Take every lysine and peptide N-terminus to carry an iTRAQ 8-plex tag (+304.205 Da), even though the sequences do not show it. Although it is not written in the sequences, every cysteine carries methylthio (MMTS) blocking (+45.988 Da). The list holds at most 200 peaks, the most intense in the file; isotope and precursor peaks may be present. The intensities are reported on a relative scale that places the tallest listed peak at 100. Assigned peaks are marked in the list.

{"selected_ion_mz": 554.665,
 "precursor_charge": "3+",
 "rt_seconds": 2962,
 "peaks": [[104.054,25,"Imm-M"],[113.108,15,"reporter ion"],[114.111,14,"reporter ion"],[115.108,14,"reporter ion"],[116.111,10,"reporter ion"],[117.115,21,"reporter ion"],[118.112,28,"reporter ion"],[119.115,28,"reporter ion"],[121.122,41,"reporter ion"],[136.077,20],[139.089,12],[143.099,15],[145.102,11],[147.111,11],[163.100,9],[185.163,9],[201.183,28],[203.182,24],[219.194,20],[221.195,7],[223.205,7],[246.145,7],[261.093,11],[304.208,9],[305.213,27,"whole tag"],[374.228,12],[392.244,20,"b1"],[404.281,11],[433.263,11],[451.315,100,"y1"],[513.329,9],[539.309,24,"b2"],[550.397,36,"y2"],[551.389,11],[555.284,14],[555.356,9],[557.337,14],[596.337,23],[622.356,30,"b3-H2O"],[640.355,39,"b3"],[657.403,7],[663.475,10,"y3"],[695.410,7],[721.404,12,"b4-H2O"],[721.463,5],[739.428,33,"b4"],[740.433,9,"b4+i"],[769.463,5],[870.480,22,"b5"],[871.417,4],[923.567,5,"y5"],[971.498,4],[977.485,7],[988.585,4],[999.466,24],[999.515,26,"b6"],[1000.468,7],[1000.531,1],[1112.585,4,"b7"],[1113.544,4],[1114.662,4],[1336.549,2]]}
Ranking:
* SFTVMELVK (secure, 99%)
Formula: C62[13C]14H128N16[15N]2O20S
Monoisotopic mass: 1660.9683 Da
Explained intensity: 60%
Bonds covered: 8 of 8
Species: Homo sapiens
Neutral mass: 1660.973 Da
Residues whose order the peaks leave open: none

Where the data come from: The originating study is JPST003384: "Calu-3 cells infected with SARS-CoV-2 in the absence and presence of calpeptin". The sample comes from Homo sapiens. The sample: strain: Calu-3; material: cells. Protein digestion was performed with trypsin. The instrument was TripleTOF 5600.